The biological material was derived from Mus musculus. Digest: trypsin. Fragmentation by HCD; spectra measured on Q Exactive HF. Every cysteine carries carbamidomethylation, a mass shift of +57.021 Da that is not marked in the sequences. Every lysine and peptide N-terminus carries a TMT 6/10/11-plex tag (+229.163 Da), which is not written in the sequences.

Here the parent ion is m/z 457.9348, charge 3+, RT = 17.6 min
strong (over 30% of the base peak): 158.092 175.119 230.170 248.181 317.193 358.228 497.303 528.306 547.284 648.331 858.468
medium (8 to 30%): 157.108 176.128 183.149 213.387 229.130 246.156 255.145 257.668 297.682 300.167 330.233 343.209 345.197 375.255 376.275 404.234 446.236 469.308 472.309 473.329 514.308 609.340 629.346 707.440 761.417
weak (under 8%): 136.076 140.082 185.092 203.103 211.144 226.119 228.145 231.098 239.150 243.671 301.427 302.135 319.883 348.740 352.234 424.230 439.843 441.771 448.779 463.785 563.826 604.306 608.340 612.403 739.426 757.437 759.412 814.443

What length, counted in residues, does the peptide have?
Its length is 10 residues.

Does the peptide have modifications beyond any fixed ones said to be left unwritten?
No.

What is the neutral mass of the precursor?
Computed: 1370.783 Da. Method: (m/z − 1.00728) × 3.

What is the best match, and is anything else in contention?
1. QRPLTTEAAR [99%]

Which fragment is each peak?
y1-H2O	157.108
y1-NH3	158.092
y1	175.119
internal-PL-CO	183.149
internal-TT-H2O	185.092
internal-TT	203.103
internal-PL	211.144
y2-H2O	228.145
y2-NH3	229.130
whole tag	230.170
internal-TE	231.098
y2	246.156
b2++	257.668
b3-NH3++	297.682
y3-NH3	300.167
internal-TEA	302.135
y3	317.193
a1	330.233
b1	358.228
y4	446.236
b6++	463.785
b2-NH3	497.303
b7++	528.306
y5	547.284
b8++	563.826
y6	648.331
b4-NH3	707.440
y7	761.417
y8	858.468

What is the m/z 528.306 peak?
The identity of the m/z 528.306 peak is b7++: the first 7 residues (QRPLTTE), charge 2+.

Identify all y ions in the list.
y1, y2, y3, y4, y5, y6, y7 and y8.